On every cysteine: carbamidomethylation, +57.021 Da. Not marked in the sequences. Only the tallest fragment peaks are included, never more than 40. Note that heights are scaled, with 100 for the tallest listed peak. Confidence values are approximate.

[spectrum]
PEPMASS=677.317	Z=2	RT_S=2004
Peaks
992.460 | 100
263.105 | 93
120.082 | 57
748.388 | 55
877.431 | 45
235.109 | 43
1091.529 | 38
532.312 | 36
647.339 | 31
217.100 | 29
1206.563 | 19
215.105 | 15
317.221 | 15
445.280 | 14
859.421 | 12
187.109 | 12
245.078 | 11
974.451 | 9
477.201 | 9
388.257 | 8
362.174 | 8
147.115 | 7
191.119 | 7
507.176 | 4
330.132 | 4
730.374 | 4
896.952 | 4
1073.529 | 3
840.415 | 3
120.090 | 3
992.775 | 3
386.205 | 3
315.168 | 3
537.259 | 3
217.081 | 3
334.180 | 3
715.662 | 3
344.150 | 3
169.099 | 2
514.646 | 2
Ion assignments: y10 at 992.460 | b2 at 263.105 | imm. F at 120.082 | y8 at 748.388 | y9 at 877.431 | a2 at 235.109 | y11 at 1091.529 | y6 at 532.312 | y7 at 647.339 | y12 at 1206.563 | int DV at 215.105 | y3 at 317.221 | y5 at 445.280 | y9-18 at 859.421 | int DV-28 at 187.109 | int DE at 245.078 | y10-18 at 974.451 | b4 at 477.201 | y4 at 388.257 | b3 at 362.174 | y1 at 147.115 | int DVD at 330.132 | y8-18 at 730.374 | y11-18 at 1073.529 | y7-18^2 at 315.168 | y11-18^2 at 537.259 | int TD at 217.081 | a3 at 334.180 | int VDE at 344.150
ID: FDVDETDSGAGLK (0.99)
Molecular formula: C57H88N14O24 | Calculated monoisotopic mass: 1352.6096 Da | Share of listed intensity explained: 91% | Bonds covered: 11 of 12 | Protein: DNA fragmentation factor subunit alpha (DFFA, O00273) | Position in protein: 111-123 | Precursor neutral mass: 1352.619 Da | Residues whose order the peaks leave open: G11-L12

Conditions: The sample was obtained from Homo sapiens. Fragmentation was carried out by HCD.